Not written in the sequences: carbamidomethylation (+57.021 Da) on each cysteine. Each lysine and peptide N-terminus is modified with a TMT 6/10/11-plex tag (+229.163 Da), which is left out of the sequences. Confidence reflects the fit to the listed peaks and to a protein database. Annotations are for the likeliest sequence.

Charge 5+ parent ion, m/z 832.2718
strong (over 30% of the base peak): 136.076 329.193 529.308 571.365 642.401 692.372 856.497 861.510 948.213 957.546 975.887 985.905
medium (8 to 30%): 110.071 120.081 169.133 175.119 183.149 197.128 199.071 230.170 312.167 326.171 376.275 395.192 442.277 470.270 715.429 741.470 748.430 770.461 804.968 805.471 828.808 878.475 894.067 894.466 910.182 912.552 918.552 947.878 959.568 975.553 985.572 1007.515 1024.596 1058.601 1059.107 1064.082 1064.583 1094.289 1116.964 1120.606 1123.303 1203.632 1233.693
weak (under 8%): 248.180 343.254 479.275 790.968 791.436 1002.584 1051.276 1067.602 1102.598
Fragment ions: y1 +R 175.12, y3 +PG 329.19, y4 +I 442.28, y5 +S 529.31, y6 +Y 692.37, y7 +V 791.44, y8 +S 878.48, y9 +E 1007.52, y11 +PV 1203.63, y24^3 975.55, y26^3 +YI 1067.60, b1 +L 343.25, b3 +LD 571.37, b4 +A 642.40, b5 +V 741.47, b6 +D 856.50, b7 +T 957.55, b8 +Y 1120.61, b9 +I 1233.69, b17^2 1064.08, b18^3 +K 828.81, b20^3 +PF 910.18, b21^3 +L 947.88, b22^3 +L 985.57, y3-NH3 312.17, b8-H2O 1102.60, PV-CO internal 169.13, PV internal 197.13, PVE internal 326.17, F immonium 120.08, Y immonium 136.08, cleaved tag 230.17, b21^3+i 948.21, y24^3+i 975.89, b22^3+i 985.91, b17^2+i 1064.58
Likeliest peptide: LLDAVDTYIPVPTRDLDKPFLLPVESVYSIPGR
P(correct): 99%
Mass error: -0.1 ppm | Matched intensity: 74% | Bonds covered: 21 of 32 | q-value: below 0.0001 | Protein match: Elongation factor Tu, mitochondrial (Tufm, Q8BFR5) | Residues: 239-271 | Measured neutral mass: 4156.323 Da | Residues whose order the peaks leave open: L2-D3, P10-D17, P19-F20, P23-V24, P31-G32

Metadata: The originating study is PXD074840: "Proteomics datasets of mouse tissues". Sample from Mus musculus. Experimental condition: strain: C57BL/6N; sex: male and female mixed in TMT set. Cleavage enzyme: trypsin. The measurements used Orbitrap Exploris 240 as the mass spectrometer and HCD for fragmentation.